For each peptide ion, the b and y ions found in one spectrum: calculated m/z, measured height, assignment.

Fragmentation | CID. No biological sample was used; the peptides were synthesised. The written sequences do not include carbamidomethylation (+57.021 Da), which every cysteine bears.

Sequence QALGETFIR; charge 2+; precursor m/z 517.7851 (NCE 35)
	(175.119) 135 y1
	(200.103) 100 b2
	(288.203) 212 y2
	(313.187) 158 b3
	(333.184) 2 y5++
	(370.208) 13 b4
	(418.237) 487 y7++
	(435.271) 337 y3
	(499.251) 53 b5
	(536.319) 1000 y4
	(600.299) 6 b6
	(665.362) 234 y5
	(722.383) 755 y6
	(747.367) 7 b7
	(835.467) 323 y7
	(860.451) 24 b8
	(906.504) 18 y8

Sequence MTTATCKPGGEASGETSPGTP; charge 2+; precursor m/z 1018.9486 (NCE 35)
	(334.143) 1 b3
	(371.193) 265 y4
	(405.180) 5 b4
	(458.225) 57 y5
	(506.228) 16 b5
	(559.272) 26 y6
	(567.750) 1 b11++
	(646.784) 1 b13++
	(666.259) 50 b6
	(686.323) 8 y15++
	(688.315) 3 y7
	(739.816) 2 b15++
	(745.336) 23 y8
	(794.354) 265 b7
	(816.862) 42 y17++
	(832.368) 33 y9
	(833.856) 57 b17++
	(882.382) 18 b18++
	(891.406) 8 b8
	(902.905) 55 y19++
	(903.405) 77 y10
	(910.893) 67 b19++
	(948.428) 28 b9
	(1005.449) 18 b10
	(1032.448) 15 y11
	(1089.469) 19 y12
	(1134.492) 81 b11
	(1146.491) 12 y13
	(1205.529) 105 b12
	(1243.544) 302 y14
	(1292.561) 100 b13
	(1349.582) 30 b14
	(1371.639) 88 y15
	(1478.625) 153 b15
	(1531.669) 50 y16
	(1579.673) 199 b16
	(1632.717) 45 y17
	(1666.705) 1000 b17
	(1703.754) 3 y18
	(1820.779) 16 b19
	(1905.849) 2 y20
	(1921.827) 6 b20

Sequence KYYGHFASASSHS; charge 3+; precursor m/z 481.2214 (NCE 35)
	(209.090) 1 y4++
	(228.118) 3 b3++
	(243.109) 48 y2
	(288.125) 10 y6++
	(292.166) 21 b2
	(323.643) 9 y7++
	(325.158) 206 b5++
	(330.141) 52 y3
	(397.177) 92 y8++
	(398.692) 403 b6++
	(417.173) 112 y4
	(434.211) 398 b7++
	(455.229) 23 b3
	(465.707) 79 y9++
	(488.210) 83 y5
	(494.218) 96 y10++
	(512.250) 38 b4
	(513.246) 76 b9++
	(575.242) 1000 y6
	(600.278) 88 b11++
	(646.279) 434 y7
	(649.309) 535 b5
	(657.281) 981 y12++
	(793.348) 150 y8
	(796.378) 10 b6
	(867.415) 9 b7
	(930.406) 5 y9
	(987.428) 17 y10
	(1025.484) 1 b9
	(1150.491) 1 y11

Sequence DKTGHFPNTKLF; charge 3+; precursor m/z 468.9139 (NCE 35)
	(166.086) 216 y1
	(173.092) 4 b3++
	(204.136) 4 y3++
	(244.129) 96 b2
	(270.132) 102 b5++
	(279.170) 139 y2
	(311.682) 15 y5++
	(343.666) 447 b6++
	(345.177) 32 b3
	(392.193) 40 b7++
	(402.198) 77 b4
	(407.265) 53 y3
	(433.742) 519 y7++
	(449.214) 67 b8++
	(499.738) 80 b9++
	(502.272) 103 y8++
	(508.313) 103 y4
	(530.782) 229 y9++
	(539.257) 702 b5
	(563.786) 230 b10++
	(581.306) 826 y10++
	(620.328) 463 b11++
	(622.356) 148 y5
	(645.354) 18 y11++
	(686.326) 433 b6
	(719.409) 1000 y6
	(783.378) 8 b7
	(866.477) 89 y7
	(897.421) 9 b8
	(998.469) 21 b9
	(1003.536) 1 y8
	(1060.557) 1 y9
	(1126.564) 1 b10

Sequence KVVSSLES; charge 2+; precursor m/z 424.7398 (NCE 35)
	(228.171) 57 b2
	(235.092) 134 y2
	(251.155) 13 b5++
	(307.697) 32 b6++
	(327.239) 482 b3
	(348.177) 42 y3
	(372.219) 436 b7++
	(414.271) 81 b4
	(435.209) 40 y4
	(501.303) 95 b5
	(522.241) 435 y5
	(614.387) 499 b6
	(621.309) 99 y6
	(720.377) 12 y7
	(743.430) 1000 b7

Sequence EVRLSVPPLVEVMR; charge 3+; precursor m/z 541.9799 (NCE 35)
	(153.583) 1 y2++
	(175.119) 7 y1
	(193.113) 1 b3++
	(203.118) 1 y3++
	(229.118) 5 b2
	(267.639) 1 y4++
	(293.171) 1 b5++
	(306.159) 14 y2
	(317.173) 25 y5++
	(342.706) 9 b6++
	(373.715) 2 y6++
	(385.219) 4 b3
	(391.232) 74 b7++
	(405.228) 28 y3
	(422.241) 16 y7++
	(439.758) 43 b8++
	(470.768) 1000 y8++
	(496.300) 75 b9++
	(498.303) 24 b4
	(520.302) 18 y9++
	(534.270) 38 y4
	(545.835) 5 b10++
	(563.818) 9 y10++
	(585.336) 7 b5
	(610.356) 32 b11++
	(620.360) 3 y11++
	(633.339) 69 y5
	(659.890) 24 b12++
	(684.404) 337 b6
	(698.411) 11 y12++
	(725.410) 10 b13++
	(746.423) 20 y6
	(781.457) 6 b7
	(843.476) 81 y7
	(878.509) 1 b8
	(940.528) 15 y8
	(991.594) 15 b9
	(1039.597) 1 y9
	(1090.662) 1 b10
	(1219.704) 1 b11

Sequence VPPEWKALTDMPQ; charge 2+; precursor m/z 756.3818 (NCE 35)
	(244.129) 241 y2
	(294.181) 4 b3
	(369.203) 1 b6++
	(375.170) 93 y3
	(423.224) 23 b4
	(452.234) 2 y8++
	(461.263) 1 b8++
	(490.197) 13 y4
	(545.273) 7 y9++
	(569.301) 6 b10++
	(591.244) 74 y5
	(609.303) 57 b5
	(634.821) 30 b11++
	(658.321) 220 y11++
	(683.347) 121 b12++
	(704.328) 23 y6
	(706.848) 1000 y12++
	(737.398) 40 b6
	(775.365) 27 y7
	(808.435) 24 b7
	(903.460) 52 y8
	(921.519) 152 b8
	(1022.567) 61 b9
	(1089.540) 62 y9
	(1137.594) 135 b10
	(1218.582) 9 y10
	(1268.634) 486 b11
	(1315.635) 337 y11
	(1365.687) 9 b12
	(1412.688) 1 y12

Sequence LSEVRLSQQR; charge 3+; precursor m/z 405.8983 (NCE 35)
	(152.092) 1 y2++
	(175.119) 2 y1
	(201.123) 100 b2
	(216.122) 1 y3++
	(293.171) 9 b5++
	(303.178) 5 y2
	(316.180) 2 y5++
	(330.166) 6 b3
	(349.713) 4 b6++
	(393.229) 7 b7++
	(394.230) 62 y6++
	(429.234) 2 b4
	(431.236) 12 y3
	(443.764) 166 y7++
	(457.259) 2 b8++
	(508.286) 1000 y8++
	(518.268) 7 y4
	(521.288) 2 b9++
	(551.802) 876 y9++
	(585.336) 7 b5
	(631.352) 3 y5
	(698.420) 1 b6
	(785.452) 1 b7
	(913.510) 1 b8

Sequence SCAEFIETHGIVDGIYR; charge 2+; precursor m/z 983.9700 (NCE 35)
	(319.107) 21 b3
	(338.182) 52 y2
	(448.150) 67 b4
	(451.266) 17 y3
	(508.288) 971 y4
	(515.277) 18 y9++
	(538.229) 7 b9++
	(565.801) 26 y10++
	(566.740) 20 b10++
	(595.218) 99 b5
	(623.282) 216 b11++
	(623.315) 216 y5
	(630.323) 18 y11++
	(686.865) 41 y12++
	(708.302) 102 b6
	(722.383) 380 y6
	(730.330) 11 b13++
	(760.399) 245 y13++
	(824.920) 138 y14++
	(835.467) 173 y7
	(837.345) 100 b7
	(860.439) 235 y15++
	(892.489) 1000 y8
	(896.914) 7 b16++
	(938.392) 111 b8
	(940.454) 65 y16++
	(1029.548) 733 y9
	(1075.451) 295 b9
	(1130.595) 729 y10
	(1132.473) 239 b10
	(1245.557) 292 b11
	(1259.638) 901 y11
	(1344.625) 178 b12
	(1372.722) 357 y12
	(1459.652) 647 b13
	(1516.674) 15 b14
	(1519.790) 149 y13
	(1629.758) 90 b15
	(1648.833) 35 y14
	(1719.870) 20 y15
	(1792.821) 74 b16

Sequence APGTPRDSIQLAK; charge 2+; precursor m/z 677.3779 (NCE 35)
	(218.150) 84 y2
	(226.119) 13 b3
	(327.166) 49 b4
	(330.208) 4 y6++
	(331.234) 121 y3
	(348.177) 9 b7++
	(424.219) 17 b5
	(448.235) 16 b9++
	(459.293) 80 y4
	(512.265) 344 b10++
	(514.298) 95 y9++
	(564.822) 67 y10++
	(568.807) 423 b11++
	(572.377) 37 y5
	(580.320) 49 b6
	(593.333) 348 y11++
	(604.325) 182 b12++
	(641.859) 363 y12++
	(659.409) 1000 y6
	(695.347) 210 b7
	(774.436) 34 y7
	(782.379) 35 b8
	(895.463) 228 b9
	(930.537) 17 y8
	(1023.522) 414 b10
	(1027.589) 201 y9
	(1128.637) 31 y10
	(1136.606) 428 b11
	(1185.659) 61 y11
	(1207.643) 479 b12
	(1282.711) 5 y12

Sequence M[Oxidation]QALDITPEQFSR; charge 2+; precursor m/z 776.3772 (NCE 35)
	(262.151) 49 y2
	(276.101) 128 b2
	(347.138) 199 b3
	(382.190) 69 y6++
	(409.219) 82 y3
	(460.222) 375 b4
	(489.256) 59 y8++
	(537.278) 250 y4
	(546.770) 79 y9++
	(575.249) 251 b5
	(603.312) 78 y10++
	(666.321) 99 y5
	(688.333) 492 b6
	(763.373) 1000 y6
	(789.381) 160 b7
	(864.421) 865 y7
	(886.434) 86 b8
	(977.505) 247 y8
	(1015.477) 139 b9
	(1092.532) 583 y9
	(1143.535) 79 b10
	(1205.616) 201 y10
	(1276.653) 262 y11
	(1290.604) 69 b11
	(1377.635) 102 b12
	(1404.712) 75 y12

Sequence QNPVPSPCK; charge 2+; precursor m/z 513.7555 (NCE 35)
	(147.113) 4 y1
	(243.109) 127 b2
	(246.118) 2 y4++
	(294.644) 2 y5++
	(307.143) 1 y2
	(340.162) 6 b3
	(344.178) 2 y6++
	(392.705) 108 y7++
	(404.196) 61 y3
	(439.230) 87 b4
	(449.726) 9 y8++
	(491.228) 67 y4
	(536.283) 3 b5
	(588.281) 1000 y5
	(623.315) 7 b6
	(687.349) 17 y6
	(784.402) 460 y7
	(880.398) 17 b8
	(898.445) 8 y8

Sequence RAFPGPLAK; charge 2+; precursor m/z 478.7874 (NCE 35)
	(147.113) 151 y1
	(218.150) 313 y2
	(228.146) 30 b2
	(236.637) 6 b4++
	(243.158) 5 y5++
	(265.148) 23 b5++
	(291.684) 2 y6++
	(313.674) 494 b6++
	(331.234) 26 y3
	(365.218) 31 y7++
	(370.216) 149 b7++
	(375.214) 294 b3
	(405.735) 66 b8++
	(428.287) 113 y4
	(472.267) 32 b4
	(485.308) 22 y5
	(529.288) 980 b5
	(582.361) 243 y6
	(626.341) 35 b6
	(729.429) 51 y7
	(739.425) 924 b7
	(800.466) 78 y8
	(810.462) 1000 b8

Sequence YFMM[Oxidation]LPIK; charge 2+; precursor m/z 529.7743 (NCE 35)
	(260.197) 12 y2
	(309.188) 1 y5++
	(311.139) 297 b2
	(357.250) 163 y3
	(374.708) 62 y6++
	(442.180) 32 b3
	(448.243) 56 y7++
	(470.334) 80 y4
	(589.215) 49 b4
	(617.369) 144 y5
	(702.299) 125 b5
	(748.410) 1000 y6
	(799.352) 16 b6
	(895.478) 75 y7
	(912.436) 72 b7